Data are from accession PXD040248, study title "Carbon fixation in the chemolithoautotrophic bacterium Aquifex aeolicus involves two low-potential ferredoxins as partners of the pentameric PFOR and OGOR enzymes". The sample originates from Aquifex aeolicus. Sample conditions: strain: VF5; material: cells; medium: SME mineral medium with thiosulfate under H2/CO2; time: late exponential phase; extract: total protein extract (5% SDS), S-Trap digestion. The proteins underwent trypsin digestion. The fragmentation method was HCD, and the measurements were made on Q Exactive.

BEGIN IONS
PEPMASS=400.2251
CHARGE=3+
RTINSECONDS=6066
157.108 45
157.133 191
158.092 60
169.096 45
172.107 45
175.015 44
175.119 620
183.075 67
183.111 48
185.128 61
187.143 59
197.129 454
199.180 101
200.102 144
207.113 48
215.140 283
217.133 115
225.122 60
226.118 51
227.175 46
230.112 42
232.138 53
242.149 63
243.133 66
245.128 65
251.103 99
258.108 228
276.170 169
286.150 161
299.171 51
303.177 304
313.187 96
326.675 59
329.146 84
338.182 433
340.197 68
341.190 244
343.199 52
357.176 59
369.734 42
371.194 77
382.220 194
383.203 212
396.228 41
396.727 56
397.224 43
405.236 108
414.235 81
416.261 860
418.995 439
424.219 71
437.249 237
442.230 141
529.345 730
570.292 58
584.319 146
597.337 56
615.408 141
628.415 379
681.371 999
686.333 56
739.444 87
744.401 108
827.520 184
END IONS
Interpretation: ELFKPFVYR
Confidence in the match: near certain, 99%
Calculated monoisotopic mass: 1197.6546 Da
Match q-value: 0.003
Protein: DNA-directed RNA polymerase subunit beta' (rpoC, O67763)
Position in protein: 505-513
Cleavage: one end was not made by the enzyme
Residues whose order the peaks leave open: E1-L2
Assigned peaks: 157.108 -> y1-H2O; 158.092 -> y1-NH3; 175.119 -> y1; 215.140 -> a2; 225.122 -> b2-H2O; 243.133 -> b2; 299.171 -> b5-H2O++; 338.182 -> y2; 341.190 -> y5++; 396.727 -> y6-NH3++; 405.236 -> y6++; 437.249 -> y3; 584.319 -> y4; 597.337 -> b5-H2O; 681.371 -> y5; 744.401 -> b6-H2O